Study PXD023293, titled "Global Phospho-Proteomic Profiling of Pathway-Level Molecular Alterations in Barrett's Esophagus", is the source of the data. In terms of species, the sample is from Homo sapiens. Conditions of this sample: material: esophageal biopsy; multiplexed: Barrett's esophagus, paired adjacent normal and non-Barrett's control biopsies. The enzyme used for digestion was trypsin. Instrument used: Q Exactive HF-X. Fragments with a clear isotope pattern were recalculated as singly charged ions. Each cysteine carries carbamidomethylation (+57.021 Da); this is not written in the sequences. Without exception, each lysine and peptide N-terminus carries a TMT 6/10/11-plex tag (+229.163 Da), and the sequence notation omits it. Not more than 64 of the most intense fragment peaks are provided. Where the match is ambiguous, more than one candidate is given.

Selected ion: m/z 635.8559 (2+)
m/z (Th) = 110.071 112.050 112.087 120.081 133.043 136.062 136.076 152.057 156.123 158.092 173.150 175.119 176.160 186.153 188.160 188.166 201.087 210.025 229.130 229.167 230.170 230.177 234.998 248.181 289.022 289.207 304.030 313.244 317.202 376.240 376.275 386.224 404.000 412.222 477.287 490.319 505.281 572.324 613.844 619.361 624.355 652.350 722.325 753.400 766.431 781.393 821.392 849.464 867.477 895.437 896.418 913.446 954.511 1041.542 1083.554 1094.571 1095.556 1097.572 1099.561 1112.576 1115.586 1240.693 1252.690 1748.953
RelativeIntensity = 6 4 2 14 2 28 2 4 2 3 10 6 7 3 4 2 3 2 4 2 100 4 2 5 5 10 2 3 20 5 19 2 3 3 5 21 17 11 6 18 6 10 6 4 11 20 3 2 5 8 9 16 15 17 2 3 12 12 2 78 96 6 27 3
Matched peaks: 376.275 = y1 +K | 490.319 = y2 +N | 619.361 = y3 +E | 766.431 = y4 +F | 867.477 = y5 +T | 954.511 = y6 +S | 317.202 = b1 +S | 505.281 = b3 +ST | 652.350 = b4 +F | 781.393 = b5 +E | 895.437 = b6 +N | 849.464 = y5-H2O | 386.224 = b2-H2O | 289.207 = a1 | 376.240 = a2 | 477.287 = a3 | 624.355 = a4 | 753.400 = a5 | 120.081 = imm(F) | 230.170 = whole tag
Best candidate: SSTFENK, 99%
PTMs: only the fixed ones; Calculated mass: 1269.6971 Da; Precursor mass error: +0.1 ppm; Share of listed intensity explained: 42%; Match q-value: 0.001; Source protein: Microtubule-associated serine/threonine-protein kinase 4 (MAST4, O15021)